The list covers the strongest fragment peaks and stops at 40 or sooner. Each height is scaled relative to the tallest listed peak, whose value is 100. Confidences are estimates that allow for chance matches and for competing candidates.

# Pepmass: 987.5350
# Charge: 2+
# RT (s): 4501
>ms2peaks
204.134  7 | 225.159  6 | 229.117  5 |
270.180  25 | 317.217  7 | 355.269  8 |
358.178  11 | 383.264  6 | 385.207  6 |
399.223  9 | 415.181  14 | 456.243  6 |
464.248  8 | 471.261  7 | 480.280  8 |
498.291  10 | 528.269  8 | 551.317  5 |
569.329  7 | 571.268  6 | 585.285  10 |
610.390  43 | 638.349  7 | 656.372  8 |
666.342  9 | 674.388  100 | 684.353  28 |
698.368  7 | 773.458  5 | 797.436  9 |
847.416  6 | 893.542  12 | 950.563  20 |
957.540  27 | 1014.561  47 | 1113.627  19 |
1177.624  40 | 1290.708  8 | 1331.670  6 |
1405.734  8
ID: VGLLDADIYGPSVPLM(+15.99)LGK
Certainty: 50%
Runners-up: VGLLDADIYGPSVPIM(+15.99)LGK, 50%
Leucine and isoleucine cannot be told apart here.
Neutral mass: 1973.055 Da
Ion assignments (top candidate):
y2 204.134
LD internal 229.117
b3 270.180
y3 317.217
a4 355.269
PLM(+15.99) internal 358.178
b4 383.264
GLLD internal 399.223
LDAD internal 415.181
y4 464.248
PLM(+15.99)L internal 471.261
b5-H2O 480.280
b5 498.291
b6-H2O 551.317
b6 569.329
y6-CH4SO 610.390
b7-H2O 666.342
y6 674.388
b7 684.353
y7 773.458
b8 797.436
y9-CH4SO 893.542
y10-CH4SO 950.563
y9 957.540
y10 1014.561
y11-CH4SO 1113.627
y11 1177.624
y12 1290.708
y13 1405.734

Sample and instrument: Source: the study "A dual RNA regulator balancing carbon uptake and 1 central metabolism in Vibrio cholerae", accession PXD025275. Taxon: Vibrio cholerae O1 biovar El Tor str. N16961. The sample: material: cell lysate immunoprecipitate; genotype: wild type with SPA-tagged vcdP over-expression plasmid; treatment: anti-FLAG pull-down; medium: LB; time: mid-log phase. Protease for the digest: trypsin. Instrument used: Q Exactive Plus. Fragmentation used: HCD.